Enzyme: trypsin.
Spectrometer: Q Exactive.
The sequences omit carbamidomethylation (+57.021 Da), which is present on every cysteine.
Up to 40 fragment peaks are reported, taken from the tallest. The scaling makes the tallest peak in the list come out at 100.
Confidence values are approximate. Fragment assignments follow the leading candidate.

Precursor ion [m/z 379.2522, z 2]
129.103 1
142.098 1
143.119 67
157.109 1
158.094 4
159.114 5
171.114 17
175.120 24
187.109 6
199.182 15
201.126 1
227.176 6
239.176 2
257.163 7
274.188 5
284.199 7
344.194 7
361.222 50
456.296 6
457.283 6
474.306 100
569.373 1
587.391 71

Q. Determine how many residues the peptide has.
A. 7 residues.

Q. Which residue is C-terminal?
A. Arginine [R].

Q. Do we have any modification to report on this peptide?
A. None to report.

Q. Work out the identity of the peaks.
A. 175.12 y1 +R, 274.19 y2 +V, 361.22 y3 +S, 474.31 y4 +L, 587.39 y5 +I, 171.11 b2 +GL, 284.20 b3 +I, 157.11 y1-H2O, 158.09 y1-NH3, 257.16 y2-NH3, 344.19 y3-NH3, 456.30 y4-H2O, 457.28 y4-NH3, 143.12 a2, 159.11 int. SV-CO, 187.11 int. SV, 199.18 int. LI-CO, 201.13 int. LS, 227.18 int. LI

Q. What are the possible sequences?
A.
* GLILSVR (almost certain)

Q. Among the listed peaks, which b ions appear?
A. b2 and b3.

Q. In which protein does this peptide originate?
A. Clathrin heavy chain 1 (CHC1, Q0WNJ6), residues 845 to 851 (not unique: other genes encoding it, 3).

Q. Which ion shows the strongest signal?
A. Ion y4 is the peak at m/z 474.306: the last 4 residues (LSVR), charge 1+.